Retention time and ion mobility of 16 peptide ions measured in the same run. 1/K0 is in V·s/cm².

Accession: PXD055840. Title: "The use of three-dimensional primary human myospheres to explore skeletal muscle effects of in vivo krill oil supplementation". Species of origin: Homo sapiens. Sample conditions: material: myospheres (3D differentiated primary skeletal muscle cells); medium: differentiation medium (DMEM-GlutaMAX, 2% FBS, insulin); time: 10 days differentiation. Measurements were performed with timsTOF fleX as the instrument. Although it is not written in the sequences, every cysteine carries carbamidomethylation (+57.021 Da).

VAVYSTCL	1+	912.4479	26.3	1.276
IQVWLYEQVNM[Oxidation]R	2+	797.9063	32.1	1.036
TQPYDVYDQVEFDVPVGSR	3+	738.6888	33.7	0.929
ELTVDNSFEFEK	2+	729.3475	28.4	0.964
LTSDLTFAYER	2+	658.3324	27.0	0.918
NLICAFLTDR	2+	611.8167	36.4	0.902
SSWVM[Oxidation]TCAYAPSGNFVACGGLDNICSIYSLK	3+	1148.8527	39.2	1.098
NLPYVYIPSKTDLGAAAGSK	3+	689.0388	30.0	0.937
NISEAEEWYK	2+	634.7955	23.0	0.899
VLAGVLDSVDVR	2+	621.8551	30.6	0.926
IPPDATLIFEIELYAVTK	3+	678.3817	42.1	0.889
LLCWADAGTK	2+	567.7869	24.5	0.861
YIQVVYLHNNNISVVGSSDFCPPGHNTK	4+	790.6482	29.9	1.011
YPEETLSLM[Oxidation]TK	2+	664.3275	21.9	0.927
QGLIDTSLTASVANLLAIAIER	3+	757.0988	42.1	1.026
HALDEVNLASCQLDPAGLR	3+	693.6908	29.5	0.913